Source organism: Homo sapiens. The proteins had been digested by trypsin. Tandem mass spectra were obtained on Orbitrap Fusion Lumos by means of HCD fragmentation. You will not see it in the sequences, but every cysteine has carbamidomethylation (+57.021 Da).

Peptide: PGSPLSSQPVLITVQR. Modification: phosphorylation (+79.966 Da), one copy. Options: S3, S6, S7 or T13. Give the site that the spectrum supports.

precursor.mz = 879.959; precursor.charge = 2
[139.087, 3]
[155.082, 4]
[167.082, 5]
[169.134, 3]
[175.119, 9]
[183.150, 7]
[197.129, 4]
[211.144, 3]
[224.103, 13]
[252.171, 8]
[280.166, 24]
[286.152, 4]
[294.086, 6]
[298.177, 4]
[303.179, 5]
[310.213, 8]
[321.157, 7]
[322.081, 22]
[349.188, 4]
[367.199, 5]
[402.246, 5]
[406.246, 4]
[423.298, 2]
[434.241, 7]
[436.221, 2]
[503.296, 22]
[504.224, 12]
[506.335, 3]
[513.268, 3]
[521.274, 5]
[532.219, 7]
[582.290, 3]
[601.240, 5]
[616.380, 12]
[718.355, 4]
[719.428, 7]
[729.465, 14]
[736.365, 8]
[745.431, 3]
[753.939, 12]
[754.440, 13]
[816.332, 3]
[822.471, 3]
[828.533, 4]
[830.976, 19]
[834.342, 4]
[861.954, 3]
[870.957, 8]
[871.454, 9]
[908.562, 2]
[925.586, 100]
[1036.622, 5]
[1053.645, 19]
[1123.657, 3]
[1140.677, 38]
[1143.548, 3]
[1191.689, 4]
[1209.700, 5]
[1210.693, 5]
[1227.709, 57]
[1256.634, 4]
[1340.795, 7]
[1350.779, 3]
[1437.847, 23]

Looking at b3 at 322.081, y11 at 1227.709 and y13 at 1437.847, the match is with S3, not with S6. With the modification on S3 there is a fit to y10 at 1140.677, y11 at 1227.709 and y13 at 1437.847; with it on S7 there is not. ion(s): y8 at 925.586, y10 at 1140.677 and y11 at 1227.709 | fits: S3 | does not fit: T13. The modified residue is S3: PGS(+79.97)PLSSQPVLITVQR.

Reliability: near certain, 99%
Ion assignments: 175.119 -> y1, 303.179 -> y2, 402.246 -> y3, 503.296 -> y4, 616.380 -> y5, 729.465 -> y6, 828.533 -> y7, 925.586 -> y8, 1053.645 -> y9, 1140.677 -> y10, 1227.709 -> y11, 1340.795 -> y12, 1437.847 -> y13, 719.428 -> y13²⁺, 155.082 -> b2, 322.081 -> b3, 532.219 -> b5, 834.342 -> b8, 1143.548 -> b11, 1256.634 -> b12, 286.152 -> y2-NH3, 908.562 -> y8-NH3, 1036.622 -> y9-NH3, 1123.657 -> y10-NH3, 1209.700 -> y11-H2O, 1210.693 -> y11-NH3, 753.939 -> y14-H3PO4²⁺, 224.103 -> b3-H3PO4, 321.157 -> b4-H3PO4, 434.241 -> b5-H3PO4, 521.274 -> b6-H3PO4, 601.240 -> b6-H2O, 736.365 -> b8-H3PO4, 816.332 -> b8-H2O, 294.086 -> a3, 504.224 -> a5, 830.976 -> prec-H3PO4²⁺, 870.957 -> prec-H2O²⁺, 871.454 -> prec-NH3²⁺, 169.134 -> internal PV-CO, 183.150 -> internal PL-CO, 197.129 -> internal PV, 211.144 -> internal PL, 280.166 -> internal PLS-H2O, 298.177 -> internal PLS, 310.213 -> internal PVL, 423.298 -> internal PVLI, 513.268 -> internal PLSSQ, 754.440 -> y14-H3PO4²⁺ isotope